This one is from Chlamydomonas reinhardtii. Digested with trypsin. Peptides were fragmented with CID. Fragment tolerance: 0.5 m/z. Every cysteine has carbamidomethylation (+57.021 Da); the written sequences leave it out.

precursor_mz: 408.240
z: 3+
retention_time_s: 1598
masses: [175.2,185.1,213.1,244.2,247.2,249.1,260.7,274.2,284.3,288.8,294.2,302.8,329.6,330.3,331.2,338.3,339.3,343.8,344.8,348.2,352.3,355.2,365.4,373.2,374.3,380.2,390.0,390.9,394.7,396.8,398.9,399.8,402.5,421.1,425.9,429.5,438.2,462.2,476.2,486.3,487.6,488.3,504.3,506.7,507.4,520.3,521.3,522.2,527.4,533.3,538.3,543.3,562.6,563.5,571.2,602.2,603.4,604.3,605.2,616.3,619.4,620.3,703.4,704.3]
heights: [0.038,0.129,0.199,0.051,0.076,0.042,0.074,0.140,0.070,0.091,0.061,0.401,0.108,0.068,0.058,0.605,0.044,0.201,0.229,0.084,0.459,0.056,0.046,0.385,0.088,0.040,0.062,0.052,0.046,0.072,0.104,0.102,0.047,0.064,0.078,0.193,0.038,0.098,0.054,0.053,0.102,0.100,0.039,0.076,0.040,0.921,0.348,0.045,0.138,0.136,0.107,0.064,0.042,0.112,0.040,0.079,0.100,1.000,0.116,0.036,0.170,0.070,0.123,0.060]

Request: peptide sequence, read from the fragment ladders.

With a charge of 3+, the precursor at m/z 408.240 amounts to 1221.698 Da as a neutral molecule.

The y series is read from the C-terminus and starts from water plus a proton (19.018):
y1 175.2: +156.2 = R
y2 274.2: +99.0 = V
y3 373.2: +99.0 = V
y4 520.3: +147.1 = F
y5 619.4: +99.1 = V
Intact peptide (MH+) less the final y ion: 603.3 = a stretch of undetermined residues

b series, read from the N-terminus, beginning at a proton (1.007):
b(n) 348.2: +347.2 = a stretch of undetermined residues
b(n) 476.2: +128.0 = K/Q
b(n) 604.3: +128.1 = K/Q
b(n) 703.4: +99.1 = V

What the steps support is [gap 347.2](K/Q)(K/Q)VFVVR; they leave the rest open.

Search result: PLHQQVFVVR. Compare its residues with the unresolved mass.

PLH weighs 347.196, for the gap of 347.2.
Total: 1221.698 Da calculated, 1221.698 Da from the precursor.

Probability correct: 99%
Peak labels: y1 at 175.2, y2 at 274.2, b5^2 at 302.8, y8^3 at 338.3, b3 at 348.2, b6^2 at 352.3, y3-18 at 355.2, y3 at 373.2, b4 at 476.2, y4 at 520.3, y4 iso1 at 521.3, y9^2 at 563.5, b5 at 604.3, b5 iso1 at 605.2, y5 at 619.4, y5 iso1 at 620.3, b6 at 703.4, b6 iso1 at 704.3